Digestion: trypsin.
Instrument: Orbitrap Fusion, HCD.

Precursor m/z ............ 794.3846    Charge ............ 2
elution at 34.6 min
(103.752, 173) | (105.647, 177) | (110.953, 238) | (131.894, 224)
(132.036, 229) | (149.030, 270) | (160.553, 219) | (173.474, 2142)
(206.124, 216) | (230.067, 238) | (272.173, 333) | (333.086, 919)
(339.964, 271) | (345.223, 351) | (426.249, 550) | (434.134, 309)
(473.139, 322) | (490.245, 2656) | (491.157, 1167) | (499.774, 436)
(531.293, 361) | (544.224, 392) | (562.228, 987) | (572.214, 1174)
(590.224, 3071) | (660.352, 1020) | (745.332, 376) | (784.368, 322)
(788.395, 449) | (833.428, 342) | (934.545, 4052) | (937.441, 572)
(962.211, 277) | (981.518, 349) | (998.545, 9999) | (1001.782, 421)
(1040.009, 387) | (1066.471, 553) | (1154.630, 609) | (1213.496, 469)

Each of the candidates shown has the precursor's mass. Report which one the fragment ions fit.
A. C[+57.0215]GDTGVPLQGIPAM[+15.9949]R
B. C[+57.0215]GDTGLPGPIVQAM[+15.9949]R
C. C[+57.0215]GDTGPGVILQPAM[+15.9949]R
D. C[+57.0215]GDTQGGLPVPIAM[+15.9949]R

Option A: C[+57.0215]GDTGVPLQGIPAM[+15.9949]R.

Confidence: 99%
Peak labels:
| m/z | ion |
|---|---|
| 333.086 | b3 |
| 426.249 | y4-64 |
| 434.134 | b4 |
| 473.139 | b5-18 |
| 490.245 | y4 |
| 491.157 | b5 |
| 499.774 | y9^2 |
| 562.228 | a6 |
| 572.214 | b6-18 |
| 590.224 | b6 |
| 660.352 | y6 |
| 934.545 | y9-64 |
| 981.518 | y9-17 |
| 998.545 | y9 |
| 1154.630 | y11 |